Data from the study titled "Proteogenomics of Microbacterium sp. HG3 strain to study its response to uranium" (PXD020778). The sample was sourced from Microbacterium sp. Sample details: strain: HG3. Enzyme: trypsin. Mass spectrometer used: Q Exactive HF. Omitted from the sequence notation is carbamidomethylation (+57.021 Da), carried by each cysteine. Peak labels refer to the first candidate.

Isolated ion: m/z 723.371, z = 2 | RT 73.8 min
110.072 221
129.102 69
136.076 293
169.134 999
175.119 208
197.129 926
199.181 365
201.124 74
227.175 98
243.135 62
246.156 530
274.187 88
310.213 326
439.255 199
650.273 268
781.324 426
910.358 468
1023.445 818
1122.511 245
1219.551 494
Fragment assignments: 175.119 = y(1) +R, 246.156 = y(2) +A, 650.273 = y(6), 781.324 = y(7) +M, 910.358 = y(8) +E, 1023.445 = y(9) +L, 1122.511 = y(10) +V, 1219.551 = y(11) +P, 227.175 = b(2) +IL, 199.181 = a(2), 169.134 = internal PV-CO, 197.129 = internal PV, 243.135 = internal LE, 310.213 = internal LPV, 439.255 = internal PVLE
ID: ILPVLEMSSDDAR
Conf.: secure
Elemental formula: C61H104N16O22S; Theoretical neutral mass: 1444.7232 Da; Matched intensity: 90%; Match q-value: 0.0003; Measured neutral mass: 1444.727 Da